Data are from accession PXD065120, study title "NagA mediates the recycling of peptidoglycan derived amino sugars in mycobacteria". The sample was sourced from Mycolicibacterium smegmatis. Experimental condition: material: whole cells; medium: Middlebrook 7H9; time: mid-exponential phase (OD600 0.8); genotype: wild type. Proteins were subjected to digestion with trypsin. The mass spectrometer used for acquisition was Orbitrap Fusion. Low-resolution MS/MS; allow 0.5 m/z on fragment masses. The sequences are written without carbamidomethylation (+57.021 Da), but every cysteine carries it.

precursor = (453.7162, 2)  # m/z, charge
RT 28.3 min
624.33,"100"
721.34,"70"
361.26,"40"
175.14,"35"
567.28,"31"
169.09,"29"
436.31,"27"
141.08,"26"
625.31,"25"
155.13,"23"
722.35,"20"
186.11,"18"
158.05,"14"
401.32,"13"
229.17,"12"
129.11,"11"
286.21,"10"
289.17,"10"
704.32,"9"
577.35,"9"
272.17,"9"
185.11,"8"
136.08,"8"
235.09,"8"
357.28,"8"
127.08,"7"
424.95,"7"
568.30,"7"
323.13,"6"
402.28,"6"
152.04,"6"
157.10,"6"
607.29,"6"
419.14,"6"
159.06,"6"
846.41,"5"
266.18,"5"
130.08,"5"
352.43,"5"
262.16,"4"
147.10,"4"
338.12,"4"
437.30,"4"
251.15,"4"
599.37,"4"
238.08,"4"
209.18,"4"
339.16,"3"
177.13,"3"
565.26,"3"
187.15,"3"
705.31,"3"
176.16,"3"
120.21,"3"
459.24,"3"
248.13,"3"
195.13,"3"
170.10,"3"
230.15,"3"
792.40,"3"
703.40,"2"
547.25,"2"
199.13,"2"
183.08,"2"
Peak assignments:
175.14 → y1 +R
289.17 → y2 +N
436.31 → y3 +F
567.28 → y4 +M
624.33 → y5 +G
721.34 → y6 +P
361.26 → y6^2+
186.11 → b2 +AN
157.10 → y1-H2O
272.17 → y2-NH3
607.29 → y5-NH3
169.09 → b2-NH3
266.18 → b3-NH3
323.13 → b4-NH3
158.05 → a2 or y1-NH3
704.32 → y6-NH3 or a7
120.21 → immonium F
437.30 → y3 iso1
568.30 → y4 iso1
625.31 → y5 iso1
722.35 → y6 iso1
What it could be:
- ANPGMFNR [0.99]
Mods: none
Calculated mass: 905.4178 Da
Mass error: +0.1 ppm